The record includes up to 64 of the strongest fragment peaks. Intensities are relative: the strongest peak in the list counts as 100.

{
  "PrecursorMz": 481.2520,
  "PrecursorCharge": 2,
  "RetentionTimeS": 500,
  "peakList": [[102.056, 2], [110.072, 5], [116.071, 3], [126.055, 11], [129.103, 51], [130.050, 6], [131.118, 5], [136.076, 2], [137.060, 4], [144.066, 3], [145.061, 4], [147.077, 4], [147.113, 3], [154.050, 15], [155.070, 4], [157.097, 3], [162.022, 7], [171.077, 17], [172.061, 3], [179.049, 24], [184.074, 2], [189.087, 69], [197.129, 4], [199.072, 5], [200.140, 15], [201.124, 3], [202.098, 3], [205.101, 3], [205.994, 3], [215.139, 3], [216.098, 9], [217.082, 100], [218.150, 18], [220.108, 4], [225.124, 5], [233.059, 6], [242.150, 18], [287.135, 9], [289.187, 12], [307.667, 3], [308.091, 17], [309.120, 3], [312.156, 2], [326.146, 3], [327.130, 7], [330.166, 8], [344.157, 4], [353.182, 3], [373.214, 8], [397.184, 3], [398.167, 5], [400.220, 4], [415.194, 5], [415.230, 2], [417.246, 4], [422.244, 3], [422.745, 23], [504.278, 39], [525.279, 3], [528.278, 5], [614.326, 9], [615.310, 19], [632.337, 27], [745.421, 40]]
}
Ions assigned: {"y2 +KA": 218.150, "y3 +A": 289.187, "y4 +Q": 417.246, "y5 +S": 504.278, "y6 +Q": 632.337, "y7 +I": 745.421, "y7(2+)": 373.214, "b2 +SE": 217.082, "b3 +I": 330.166, "y2-18": 200.140, "y2-17": 201.124, "y4-17": 400.220, "y6-18": 614.326, "y6-17": 615.310, "y6-18(2+)": 307.667, "b2-18": 199.072, "b3-18": 312.156, "a2": 189.087, "internal QS": 216.098, "internal IQ": 242.150, "internal SQA": 287.135, "internal QSQ-18": 326.146, "internal QSQ": 344.157, "internal QSQA": 415.194, "internal SQAK": 415.230, "immonium E": 102.056}
Candidate sequences:
#1 SEIQSQAKA: near certain, 99%
Modified residues: none | Mass error: +1.9 ppm | Bonds covered: 6 of 8 | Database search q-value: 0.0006 | Protein: Apolipoprotein A-II (Apoa2, P09813) | Observed mass: 960.489 Da | Residues the ladder does not order: S1-E2, K8-A9

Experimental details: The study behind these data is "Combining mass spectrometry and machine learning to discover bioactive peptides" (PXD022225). Taxon: Mus musculus. Enzyme field: none; sample not digested. How were the ions fragmented? By HCD.